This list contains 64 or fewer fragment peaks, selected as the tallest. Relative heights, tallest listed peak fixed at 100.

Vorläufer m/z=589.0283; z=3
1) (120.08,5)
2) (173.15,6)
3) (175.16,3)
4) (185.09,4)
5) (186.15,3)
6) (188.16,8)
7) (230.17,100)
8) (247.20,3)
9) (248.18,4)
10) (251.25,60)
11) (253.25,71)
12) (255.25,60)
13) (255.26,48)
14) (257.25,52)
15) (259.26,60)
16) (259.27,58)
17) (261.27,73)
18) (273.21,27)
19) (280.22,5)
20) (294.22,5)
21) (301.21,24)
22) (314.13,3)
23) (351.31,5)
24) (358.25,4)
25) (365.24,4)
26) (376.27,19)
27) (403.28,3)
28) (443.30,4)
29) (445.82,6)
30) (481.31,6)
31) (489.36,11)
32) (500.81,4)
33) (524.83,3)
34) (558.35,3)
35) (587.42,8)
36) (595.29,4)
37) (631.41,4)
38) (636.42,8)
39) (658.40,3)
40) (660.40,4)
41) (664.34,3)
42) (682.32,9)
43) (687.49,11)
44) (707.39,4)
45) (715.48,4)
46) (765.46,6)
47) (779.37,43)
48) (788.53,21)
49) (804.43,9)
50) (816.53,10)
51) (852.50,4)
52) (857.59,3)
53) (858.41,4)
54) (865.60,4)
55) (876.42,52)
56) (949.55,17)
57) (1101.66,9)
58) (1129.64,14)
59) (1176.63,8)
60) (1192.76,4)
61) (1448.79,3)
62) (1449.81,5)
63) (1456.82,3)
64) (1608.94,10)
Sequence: [+229.1629]-K[+229.1629]QTPSEFLK[+229.1629]
Certainty: 90%
Modified residues: a TMT 6/10/11-plex tag on the N-terminus, a TMT 6/10/11-plex tag on K1 and a TMT 6/10/11-plex tag on K9; Precursor error: -7.0 ppm; Backbone bonds with an ion: 8 of 8; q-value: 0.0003; From protein: U6 snRNA-associated Sm-like protein LSm6 (MGAL_10B008261, A0A8B6ECC5); Location: 4-12; Precursor neutral mass: 1764.063 Da; Order taken from the database: none
Annotation:
intact tag 230.17
a3 788.53
y1 376.27
y6 949.55
a2 687.49
y2 489.36
b3 816.53
y3 636.42
b1 587.42
y4 765.46
b1++ 294.22
immonium F 120.08
y5 852.50
b2 715.48
b2++ 358.25
b5++ 500.81

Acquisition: The biological material was derived from Mytilus galloprovincialis. Conditions of this sample: material: oocytes; multiplexed conditions: seawater control, DMSO 1.5 M, ethylene glycol 1.5 M, each cryoprotectant with flash freezing or monitored slow freezing; fraction: 7. The proteins were cleaved with trypsin. The measurements were made on LTQ Orbitrap Elite.